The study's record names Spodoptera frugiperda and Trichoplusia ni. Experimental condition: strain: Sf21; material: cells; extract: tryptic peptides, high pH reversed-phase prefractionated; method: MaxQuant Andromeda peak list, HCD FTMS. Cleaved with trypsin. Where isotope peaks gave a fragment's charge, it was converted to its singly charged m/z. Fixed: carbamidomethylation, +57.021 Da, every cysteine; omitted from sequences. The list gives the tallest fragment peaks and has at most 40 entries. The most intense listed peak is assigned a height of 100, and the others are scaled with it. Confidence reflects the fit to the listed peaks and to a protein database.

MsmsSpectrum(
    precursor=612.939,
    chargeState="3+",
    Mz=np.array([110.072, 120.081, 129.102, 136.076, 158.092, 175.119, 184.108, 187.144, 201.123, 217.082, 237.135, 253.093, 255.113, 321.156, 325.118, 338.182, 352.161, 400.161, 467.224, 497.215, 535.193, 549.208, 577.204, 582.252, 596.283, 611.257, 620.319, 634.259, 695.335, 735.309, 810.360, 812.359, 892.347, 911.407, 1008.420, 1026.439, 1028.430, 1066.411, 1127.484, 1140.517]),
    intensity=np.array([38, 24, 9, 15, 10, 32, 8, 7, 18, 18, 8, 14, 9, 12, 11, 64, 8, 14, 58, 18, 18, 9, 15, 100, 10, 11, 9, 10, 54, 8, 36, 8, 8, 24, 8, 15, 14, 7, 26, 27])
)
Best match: NPFDHVTDTDIDEYR (0.99)
PTMs: none; Measured neutral mass: 1835.795 Da; Residues the ladder does not order: N1-H5
Interpreted peaks:
175.119,y(1)
338.182,y(2)
467.224,y(3)
582.252,y(4)
695.335,y(5)
810.360,y(6)
911.407,y(7)
1026.439,y(8)
1127.484,y(9)
611.257,b(5)
158.092,y(1)-NH3
321.156,y(2)-NH3
1008.420,y(8)-H2O
184.108,a(2)
201.123,int. VT
217.082,int. TD
237.135,int. HV
253.093,int. DH
352.161,int. DHV
400.161,int. FDH
497.215,int. PFDH
596.283,int. PFDHV
110.072,imm. H
120.081,imm. F
136.076,imm. Y